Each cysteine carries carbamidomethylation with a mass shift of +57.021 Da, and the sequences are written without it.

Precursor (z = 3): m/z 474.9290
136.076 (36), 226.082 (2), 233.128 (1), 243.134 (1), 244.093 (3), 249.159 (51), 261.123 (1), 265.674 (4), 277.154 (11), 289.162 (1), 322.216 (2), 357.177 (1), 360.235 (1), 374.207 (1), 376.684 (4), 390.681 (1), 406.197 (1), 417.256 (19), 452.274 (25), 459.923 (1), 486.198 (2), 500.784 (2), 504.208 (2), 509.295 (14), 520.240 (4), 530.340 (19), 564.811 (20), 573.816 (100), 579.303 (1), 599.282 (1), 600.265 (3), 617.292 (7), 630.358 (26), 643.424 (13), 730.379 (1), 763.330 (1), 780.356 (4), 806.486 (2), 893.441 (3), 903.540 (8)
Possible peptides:
#1 YIENPYLIGGRK, 99%
Molecular formula: C66H103N17O18 | Monoisotopic mass: 1421.7667 Da | Intensity explained: 97% | Observed mass: 1421.765 Da
Annotation:
ion	m/z
y10++	573.816
a2+	249.159
imm(Y)	136.076
y11++	630.358
y8++	452.274
y10-H2O++	564.811
y5+	530.340
y4+	417.256
y9++	509.295
y6+	643.424
b2+	277.154
y8+	903.540
b5+	617.292
b6+	780.356
b4+	520.240
y5++	265.674
EN internal	244.093
b7+	893.441
b5-NH3+	600.265
EN-H2O internal	226.082
y7+	806.486
ENPY internal	504.208
y9-NH3++	500.784
y6++	322.216
IE internal	243.134
PYL internal	374.207
PY internal	261.123
b5-H2O+	599.282
PY-CO internal	233.128
b3+	406.197
IEN internal	357.177
b6-NH3+	763.330
y3+	360.235

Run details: Sample details: run type: standard. How were the ions fragmented? By HCD. Source: synthetic peptides.